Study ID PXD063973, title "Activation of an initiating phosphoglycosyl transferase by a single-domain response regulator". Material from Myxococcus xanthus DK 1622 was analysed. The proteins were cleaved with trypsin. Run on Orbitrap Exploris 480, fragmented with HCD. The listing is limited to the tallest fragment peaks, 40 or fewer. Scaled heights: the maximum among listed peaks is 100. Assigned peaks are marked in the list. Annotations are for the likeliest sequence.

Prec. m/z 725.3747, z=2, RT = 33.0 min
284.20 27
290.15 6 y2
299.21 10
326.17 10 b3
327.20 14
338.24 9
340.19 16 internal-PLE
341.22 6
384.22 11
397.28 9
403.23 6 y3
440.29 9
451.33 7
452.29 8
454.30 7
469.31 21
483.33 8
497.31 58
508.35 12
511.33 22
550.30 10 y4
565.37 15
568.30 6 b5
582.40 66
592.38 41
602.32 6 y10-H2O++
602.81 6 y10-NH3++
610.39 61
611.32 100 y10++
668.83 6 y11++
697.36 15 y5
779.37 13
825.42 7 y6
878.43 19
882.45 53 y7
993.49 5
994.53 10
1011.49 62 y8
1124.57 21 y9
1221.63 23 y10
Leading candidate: IDPLEGQFFIDR (confidence 99%)
Mods: none | Elemental formula: C67H100N16O20 | Precursor error: +3.4 ppm | Bond coverage: 10 of 11 | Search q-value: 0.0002 | From protein: PilG (pilG, O30384) | Protein positions: 278-289 | Protein's organism: Myxococcus xanthus | Residues the ladder does not order: D11-R12